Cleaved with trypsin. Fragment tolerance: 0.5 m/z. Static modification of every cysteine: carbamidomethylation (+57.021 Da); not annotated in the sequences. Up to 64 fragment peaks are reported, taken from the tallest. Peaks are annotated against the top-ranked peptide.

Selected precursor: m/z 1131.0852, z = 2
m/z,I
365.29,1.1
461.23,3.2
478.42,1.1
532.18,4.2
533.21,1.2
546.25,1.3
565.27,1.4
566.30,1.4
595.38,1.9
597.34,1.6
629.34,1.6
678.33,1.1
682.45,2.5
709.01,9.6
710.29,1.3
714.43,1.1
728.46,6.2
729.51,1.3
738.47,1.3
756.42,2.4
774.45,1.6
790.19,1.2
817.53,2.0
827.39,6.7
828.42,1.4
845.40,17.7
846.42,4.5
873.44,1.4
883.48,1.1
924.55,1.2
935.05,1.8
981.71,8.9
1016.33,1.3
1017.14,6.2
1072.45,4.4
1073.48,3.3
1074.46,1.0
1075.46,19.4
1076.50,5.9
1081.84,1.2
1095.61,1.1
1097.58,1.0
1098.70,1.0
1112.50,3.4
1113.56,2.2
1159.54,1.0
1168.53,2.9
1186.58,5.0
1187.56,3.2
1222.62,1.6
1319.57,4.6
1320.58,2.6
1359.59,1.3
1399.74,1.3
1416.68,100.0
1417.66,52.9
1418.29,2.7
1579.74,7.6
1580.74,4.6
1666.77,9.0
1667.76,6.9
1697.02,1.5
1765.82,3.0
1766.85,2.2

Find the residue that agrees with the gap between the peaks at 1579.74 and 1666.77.
A difference of 87.03 is observed; it matches serine (S), residue mass 87.03.

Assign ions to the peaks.
565.27 y4; 678.33 y5; 682.45 b7; 709.01 y12 2+; 827.39 b8-H2O; 828.42 b8-H2O 13C; 845.40 b8; 846.42 b8 13C; 981.71 y17 2+; 1017.14 y18 2+; 1075.46 y9; 1076.50 y9 13C; 1168.53 b11-H2O; 1186.58 b11; 1187.56 b11 13C; 1319.57 y11; 1320.58 y11 13C; 1416.68 y12; 1417.66 y12 13C; 1579.74 y13; 1580.74 y13 13C; 1666.77 y14; 1667.76 y14 13C; 1765.82 y15; 1766.85 y15 13C

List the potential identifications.
1. LDAPVVSYPPFPGNEINYLR, probability 0.99

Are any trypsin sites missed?
Missed sites: 0.

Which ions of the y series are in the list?
y4, y5, y9, y11, y12, y13, y14, y15, y17 and y18.